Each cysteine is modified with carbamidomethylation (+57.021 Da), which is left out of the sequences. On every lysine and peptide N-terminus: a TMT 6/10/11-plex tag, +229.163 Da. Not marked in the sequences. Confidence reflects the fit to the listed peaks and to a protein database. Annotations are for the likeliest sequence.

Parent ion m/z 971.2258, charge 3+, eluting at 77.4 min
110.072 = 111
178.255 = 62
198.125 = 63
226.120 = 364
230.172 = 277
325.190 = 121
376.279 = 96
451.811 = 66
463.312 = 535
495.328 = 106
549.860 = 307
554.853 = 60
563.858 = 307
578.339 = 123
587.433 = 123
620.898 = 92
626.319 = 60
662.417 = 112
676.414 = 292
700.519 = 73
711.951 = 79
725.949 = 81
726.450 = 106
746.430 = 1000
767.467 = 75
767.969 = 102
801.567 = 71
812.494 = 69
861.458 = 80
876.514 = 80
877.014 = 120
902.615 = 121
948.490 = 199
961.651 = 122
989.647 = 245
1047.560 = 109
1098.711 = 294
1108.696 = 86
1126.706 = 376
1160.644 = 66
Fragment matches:
y1 +K 376.279
y2 +S 463.312
y3 +D 578.339
y4^2+ +A 325.190
y5 +P 746.430
y6 +D 861.458
y7 +S 948.490
y8 +V 1047.560
y9 +L 1160.644
b1 +K 587.433
b2 +L 700.519
b3 +T 801.567
b4 +T 902.615
b4^2+ 451.811
b5 +S 989.647
b5^2+ 495.328
b6 +H 1126.706
b6^2+ 563.858
b8^2+ +PQ 676.414
b9^2+ +V 725.949
b12^2+ +TAE 876.514
b6-18 1108.696
b6-18^2+ 554.853
b10-18^2+ 767.467
a5 961.651
a6 1098.711
int(PQ-28) 198.125
int(PQ) 226.120
int(PQVTAE) 626.319
Imm-H 110.072
whole tag 230.172
b9^2+ iso1 726.450
b10-18^2+ iso1 767.969
b12^2+ iso1 877.014
Call: KLTTSHPQVTAELVSDPADSK (0.99)
Calculated monoisotopic mass: 2910.6271 Da
Error: +9.8 ppm
Share of listed intensity explained: 89%
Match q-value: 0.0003
Protein match: Putative cell wall binding repeat 2-containing protein (Dhaf_4483, B8FWI6)
Residues: 563-583
Protein's organism: Desulfitobacterium hafniense
Precursor neutral mass: 2910.656 Da
Residues whose order the peaks leave open: P7-Q8, T10-E12

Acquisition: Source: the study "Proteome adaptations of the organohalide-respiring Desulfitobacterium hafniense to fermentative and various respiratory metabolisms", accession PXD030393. Species sampled: Desulfitobacterium hafniense DCB-2. Experimental condition: strain: DCB-2; material: cells; extract: OFF-Gel peptide fraction; fraction: 04. Protease: trypsin. The measurements used Orbitrap Fusion Lumos as the mass spectrometer and HCD for fragmentation.